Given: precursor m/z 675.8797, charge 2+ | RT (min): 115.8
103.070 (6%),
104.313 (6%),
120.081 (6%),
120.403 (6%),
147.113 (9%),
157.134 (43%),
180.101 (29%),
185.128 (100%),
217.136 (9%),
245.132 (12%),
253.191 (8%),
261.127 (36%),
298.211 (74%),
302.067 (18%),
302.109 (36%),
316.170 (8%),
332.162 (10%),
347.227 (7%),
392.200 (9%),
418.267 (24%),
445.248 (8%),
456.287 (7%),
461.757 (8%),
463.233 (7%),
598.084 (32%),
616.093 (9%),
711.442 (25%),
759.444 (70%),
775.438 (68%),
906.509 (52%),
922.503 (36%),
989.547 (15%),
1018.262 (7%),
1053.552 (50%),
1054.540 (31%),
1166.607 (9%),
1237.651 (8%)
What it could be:
1. LAIMFPM[Oxidation]IATVK (0.50)
2. LAIM[Oxidation]FPMIATVK (0.45)
Observed mass: 1349.745 Da
Assigned peaks (top candidate):
120.081  imm F
147.113  y1
157.134  a2
185.128  b2
217.136  IM-CO internal
245.132  IM internal
261.127  M[Oxidation]I internal
298.211  b3
316.170  AIM internal
332.162  M[Oxidation]IA internal
347.227  y3
392.200  IMF internal
418.267  y4
461.757  y8²⁺
463.233  AIMF internal
711.442  y7-CH4SO
775.438  y7
922.503  y8
989.547  y9-CH4SO
1053.552  y9
1237.651  y11

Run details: Experimental condition: organism: Liquorilactobacillus hordei; strain: TMW 1.1822; material: whole culture cells; treatment: none (single culture); time: 10 hour; medium: water kefir medium. Digestion protease: trypsin. Run on Q Exactive HF, fragmented with HCD.